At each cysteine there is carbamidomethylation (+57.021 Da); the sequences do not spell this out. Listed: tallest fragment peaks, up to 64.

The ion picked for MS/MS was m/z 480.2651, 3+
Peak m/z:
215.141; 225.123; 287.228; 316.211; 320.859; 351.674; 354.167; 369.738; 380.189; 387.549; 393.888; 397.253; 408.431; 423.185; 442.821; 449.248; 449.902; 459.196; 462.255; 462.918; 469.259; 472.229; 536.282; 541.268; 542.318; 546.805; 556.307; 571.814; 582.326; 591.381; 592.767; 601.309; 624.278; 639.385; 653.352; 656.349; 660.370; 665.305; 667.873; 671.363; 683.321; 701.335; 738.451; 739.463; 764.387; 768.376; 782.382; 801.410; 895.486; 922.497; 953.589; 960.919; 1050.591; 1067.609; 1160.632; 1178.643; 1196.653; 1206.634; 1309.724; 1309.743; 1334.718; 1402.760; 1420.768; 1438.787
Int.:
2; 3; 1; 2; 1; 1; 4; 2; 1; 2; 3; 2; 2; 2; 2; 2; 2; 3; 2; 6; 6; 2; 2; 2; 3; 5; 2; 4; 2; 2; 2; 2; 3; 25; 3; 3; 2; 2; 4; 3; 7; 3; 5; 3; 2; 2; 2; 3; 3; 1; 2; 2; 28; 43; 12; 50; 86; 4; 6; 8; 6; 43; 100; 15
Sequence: ELEDK(hib)VIELHK - 90%
Modified residues: hydroxyisobutyrylation on K5
Matched intensity: 51%
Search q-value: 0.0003
Measured neutral mass: 1437.773 Da
Assignments: 215.141 (a2), 225.123 (b2-18), 354.167 (b3-18), 397.253 (y3), 542.318 (int. DK(hib)VI), 639.385 (y5), 683.321 (b5-18), 701.335 (b5), 738.451 (y6), 1050.591 (y8-17), 1067.609 (y8), 1178.643 (y9-18), 1196.653 (y9), 1309.743 (y10), 1438.787 (prec)

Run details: The sample material stems from Mus musculus. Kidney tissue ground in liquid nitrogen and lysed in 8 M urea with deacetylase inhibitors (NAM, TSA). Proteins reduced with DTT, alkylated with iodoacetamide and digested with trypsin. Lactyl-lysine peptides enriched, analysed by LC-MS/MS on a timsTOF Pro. The protease here was trypsin. Instrument = timsTOF Pro. Fragment m/z values are singly charged equivalents where a charge could be assigned, and as recorded otherwise.